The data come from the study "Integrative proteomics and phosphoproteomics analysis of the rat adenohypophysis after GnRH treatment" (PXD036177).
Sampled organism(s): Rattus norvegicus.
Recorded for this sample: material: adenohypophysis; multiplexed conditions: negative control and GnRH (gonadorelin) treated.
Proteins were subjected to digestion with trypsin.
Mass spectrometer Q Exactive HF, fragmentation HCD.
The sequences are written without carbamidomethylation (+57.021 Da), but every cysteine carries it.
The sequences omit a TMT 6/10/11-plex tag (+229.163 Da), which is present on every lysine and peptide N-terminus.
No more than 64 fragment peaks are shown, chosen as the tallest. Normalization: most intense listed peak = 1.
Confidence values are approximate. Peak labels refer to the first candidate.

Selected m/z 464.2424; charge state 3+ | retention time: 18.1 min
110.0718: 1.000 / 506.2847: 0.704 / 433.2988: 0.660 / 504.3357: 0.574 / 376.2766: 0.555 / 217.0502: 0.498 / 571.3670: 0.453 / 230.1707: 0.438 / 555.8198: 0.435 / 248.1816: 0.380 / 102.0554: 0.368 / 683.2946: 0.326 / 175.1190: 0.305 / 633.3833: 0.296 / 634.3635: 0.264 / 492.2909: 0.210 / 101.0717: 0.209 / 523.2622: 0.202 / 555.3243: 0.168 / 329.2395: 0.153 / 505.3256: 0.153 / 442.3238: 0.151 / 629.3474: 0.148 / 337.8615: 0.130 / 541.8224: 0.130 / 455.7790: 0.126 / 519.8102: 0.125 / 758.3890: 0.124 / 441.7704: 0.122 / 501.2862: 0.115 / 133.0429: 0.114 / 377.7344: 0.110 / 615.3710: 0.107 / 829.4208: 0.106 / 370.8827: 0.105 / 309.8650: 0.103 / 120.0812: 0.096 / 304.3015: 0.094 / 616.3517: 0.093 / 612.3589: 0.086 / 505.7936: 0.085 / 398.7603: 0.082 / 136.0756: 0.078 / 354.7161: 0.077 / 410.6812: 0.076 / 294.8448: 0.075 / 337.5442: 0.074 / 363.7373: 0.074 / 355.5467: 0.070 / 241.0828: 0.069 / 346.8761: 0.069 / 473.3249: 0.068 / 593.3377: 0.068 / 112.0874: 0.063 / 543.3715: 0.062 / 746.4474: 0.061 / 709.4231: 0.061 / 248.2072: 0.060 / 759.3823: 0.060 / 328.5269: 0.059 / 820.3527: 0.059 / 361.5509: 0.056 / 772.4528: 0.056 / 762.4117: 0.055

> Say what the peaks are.
102.0554  imm. E
110.0718  imm. H
112.0874  imm. R-17
120.0812  imm. F
133.0429  imm. C(cam)
175.1190  y1
230.1707  whole tag
329.2395  b1
354.7161  b4^2
410.6812  y6^2
442.3238  b2
523.2622  y4
543.3715  a3
571.3670  b3
683.2946  y5
820.3527  y6

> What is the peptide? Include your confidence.
1. VIEHCSNFR, probability 99%

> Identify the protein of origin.
Zyg-11 related, cell cycle regulator (Zer1, A0ABK0LLN4), residues 857 to 865.